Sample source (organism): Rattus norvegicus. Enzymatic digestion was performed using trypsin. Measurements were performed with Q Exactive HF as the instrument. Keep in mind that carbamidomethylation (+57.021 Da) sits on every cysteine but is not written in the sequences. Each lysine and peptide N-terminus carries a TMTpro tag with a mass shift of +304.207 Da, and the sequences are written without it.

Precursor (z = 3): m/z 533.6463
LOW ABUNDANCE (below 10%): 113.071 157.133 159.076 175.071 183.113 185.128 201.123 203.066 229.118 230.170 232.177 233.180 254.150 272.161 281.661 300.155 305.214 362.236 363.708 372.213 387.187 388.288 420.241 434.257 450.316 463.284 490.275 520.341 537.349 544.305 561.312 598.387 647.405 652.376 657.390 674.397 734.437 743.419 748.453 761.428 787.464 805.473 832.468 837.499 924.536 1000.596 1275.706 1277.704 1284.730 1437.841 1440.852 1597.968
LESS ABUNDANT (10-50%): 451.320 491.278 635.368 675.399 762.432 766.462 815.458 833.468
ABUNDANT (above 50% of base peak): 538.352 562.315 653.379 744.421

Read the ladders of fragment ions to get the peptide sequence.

A neutral mass of 1597.917 Da follows from the precursor at m/z 533.6463 with charge 3+.

Beginning at water plus a proton (19.018), read the y ions from the C-terminus:
y1 451.320: +432.302 = K(+304.21)
y2 538.352: +87.032 = S
y3 653.379: +115.027 = D
y4 766.462: +113.083 = L/I
y5 837.499: +71.037 = A
y6 924.536: +87.037 = S
Taking the last y ion from MH+ leaves 674.39 = a gap that this step does not resolve

b ladder, starting at 1.007 for a proton, read from the N-terminus:
b1 362.236: +361.229 = G with the terminal +304.21
b2 491.278: +129.042 = E
b3 562.315: +71.037 = A
b4 675.399: +113.084 = L/I
b5 762.432: +87.033 = S
b6 833.468: +71.036 = A

This spectrum was matched to GEALSALDSK, which has a computed mass of 1597.917 Da. Note that the steps do not separate L from I.

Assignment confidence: 99%
Fragment ions: 451.320 [y1], 538.352 [y2], 653.379 [y3], 766.462 [y4], 837.499 [y5], 924.536 [y6], 362.236 [b1], 491.278 [b2], 562.315 [b3], 675.399 [b4], 762.432 [b5], 833.468 [b6], 520.341 [y2-H2O], 635.368 [y3-H2O], 748.453 [y4-H2O], 544.305 [b3-H2O], 657.390 [b4-H2O], 744.421 [b5-H2O], 815.458 [b6-H2O], 463.284 [a2], 647.405 [a4], 734.437 [a5], 805.473 [a6], 157.133 [int. AL-CO], 159.076 [int. SA], 175.071 [int. DS-CO], 183.113 [int. LS-H2O], 185.128 [int. AL], 201.123 [int. LS], 203.066 [int. DS], 229.118 [int. LD], 254.150 [int. ALS-H2O], 272.161 [int. ALS], 300.155 [int. ALD], 387.187 [int. SALD], 305.214 [tag ion]